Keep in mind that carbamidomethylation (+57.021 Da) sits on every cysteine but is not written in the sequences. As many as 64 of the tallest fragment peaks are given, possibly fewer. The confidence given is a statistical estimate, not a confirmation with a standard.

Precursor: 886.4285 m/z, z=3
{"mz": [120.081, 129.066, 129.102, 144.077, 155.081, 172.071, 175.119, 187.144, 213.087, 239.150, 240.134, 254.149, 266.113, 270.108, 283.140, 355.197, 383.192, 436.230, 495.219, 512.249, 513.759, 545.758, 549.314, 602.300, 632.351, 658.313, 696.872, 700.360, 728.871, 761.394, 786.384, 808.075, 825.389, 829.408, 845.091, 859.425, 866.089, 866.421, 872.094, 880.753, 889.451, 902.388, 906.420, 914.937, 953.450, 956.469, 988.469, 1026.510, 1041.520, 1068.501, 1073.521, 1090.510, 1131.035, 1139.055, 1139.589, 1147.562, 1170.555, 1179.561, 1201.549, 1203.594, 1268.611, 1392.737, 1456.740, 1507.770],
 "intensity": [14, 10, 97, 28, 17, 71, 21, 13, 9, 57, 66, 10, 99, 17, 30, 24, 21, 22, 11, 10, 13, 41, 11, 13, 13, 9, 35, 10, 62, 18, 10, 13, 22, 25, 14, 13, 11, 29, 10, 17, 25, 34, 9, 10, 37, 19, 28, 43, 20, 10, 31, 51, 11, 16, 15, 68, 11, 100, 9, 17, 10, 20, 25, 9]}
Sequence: (+43.01)-QKPDGIFQEDGPVIHQEM(+15.99)IGGFR
Match probability: 0.85
Not ruled out: n/a
Chemical formula: C116H177N33O37S
Calculated monoisotopic mass: 2656.2704 Da
Precursor error: -2.5 ppm
Share of listed intensity explained: 68%
Neutral mass: 2656.264 Da
Order not shown by the fragments: G5-I6, Q8-E9, P12-V13, E17-M18, G20-F22
Identified fragments:
120.081 → immonium F
144.077 → a1
155.081 → internal-GP
172.071 → b1
175.119 → y1
213.087 → internal-PD
254.149 → internal-GPV
270.108 → internal-PDG
283.140 → b2-NH3
383.192 → internal-PDGI
436.230 → y4
495.219 → b4-NH3
512.249 → b4
513.759 → y9-CH4SO++
545.758 → y9++
549.314 → y5
602.300 → y10++
632.351 → y6-CH4SO
696.872 → y13-CH4SO++
700.360 → y12++
728.871 → y13++
761.394 → y7-CH4SO
786.384 → y14++
825.389 → y7
829.408 → y22+++
880.753 → prec-NH3+++
889.451 → y8-CH4SO
906.420 → y16-NH3++
914.937 → y16++
953.450 → y8
956.469 → y17-CH4SO++
988.469 → y17++
1026.510 → y9-CH4SO
1041.520 → y19-CH4SO++
1068.501 → b9-H2O
1073.521 → y19++
1090.510 → y9
1131.035 → y20++
1139.589 → y10-CH4SO
1147.562 → y21-CH4SO++
1170.555 → y21-H2O++
1179.561 → y21++
1201.549 → b10
1203.594 → y10
1392.737 → y13-CH4SO
1456.740 → y13
1507.770 → y14-CH4SO

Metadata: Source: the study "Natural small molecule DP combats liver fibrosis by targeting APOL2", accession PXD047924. Biological source: Homo sapiens. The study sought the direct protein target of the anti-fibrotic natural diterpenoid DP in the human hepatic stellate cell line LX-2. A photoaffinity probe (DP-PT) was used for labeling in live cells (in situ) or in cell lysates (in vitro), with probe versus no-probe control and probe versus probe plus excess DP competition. Sample conditions: strain: LX-2; material: hepatic stellate cells (live-cell labeling); comparison: 20 µM DP-PT probe versus 20 µM DP-PT probe plus 100 µM DP. Cleavage enzyme: trypsin. Acquisition: HCD on Q Exactive.